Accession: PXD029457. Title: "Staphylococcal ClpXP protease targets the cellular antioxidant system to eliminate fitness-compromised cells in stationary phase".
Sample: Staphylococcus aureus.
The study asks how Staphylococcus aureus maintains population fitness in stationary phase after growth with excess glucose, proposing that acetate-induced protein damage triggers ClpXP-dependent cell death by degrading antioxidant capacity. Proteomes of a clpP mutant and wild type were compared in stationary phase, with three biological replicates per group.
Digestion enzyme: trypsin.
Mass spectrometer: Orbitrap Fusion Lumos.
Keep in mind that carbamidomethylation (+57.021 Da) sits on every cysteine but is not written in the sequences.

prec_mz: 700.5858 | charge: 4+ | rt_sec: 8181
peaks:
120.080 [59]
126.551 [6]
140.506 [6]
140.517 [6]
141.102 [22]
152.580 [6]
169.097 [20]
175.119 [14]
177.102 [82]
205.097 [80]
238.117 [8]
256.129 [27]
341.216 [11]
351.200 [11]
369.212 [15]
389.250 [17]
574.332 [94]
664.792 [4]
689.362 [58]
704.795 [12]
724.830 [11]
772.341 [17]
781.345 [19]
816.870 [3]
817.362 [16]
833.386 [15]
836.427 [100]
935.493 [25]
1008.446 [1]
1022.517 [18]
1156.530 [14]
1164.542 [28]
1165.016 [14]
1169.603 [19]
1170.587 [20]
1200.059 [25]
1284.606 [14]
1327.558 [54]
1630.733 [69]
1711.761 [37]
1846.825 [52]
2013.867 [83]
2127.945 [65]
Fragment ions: y1 175.12, y3 389.25, y5 574.33, y6 689.36, y7 836.43, y8 935.49, y9 1022.52, y10 1169.60, y11 1284.61, y14 1711.76, y18 2127.95, y20 2+ 1164.54, y21 2+ 1200.06, b2 205.10, b15 1630.73, b17-H2O 1846.83, a2 177.10, int PA-CO 141.10, int PA 169.10, int PAS-H2O 238.12, int PAS 256.13, int PASL 369.21, imm(F) 120.08
Peptide: GFVPASLISTDFIEDFSVFDGQTIR with a calcium ion in place of two protons (+37.947 Da) (unlocalised)
Chance of being right: 0.90
Competing matches: -
Protein match: Small ribosomal subunit protein bS1 (rpsA, Q99U14)
Location: 131-155
Species: Staphylococcus aureus
Neutral mass: 2798.314 Da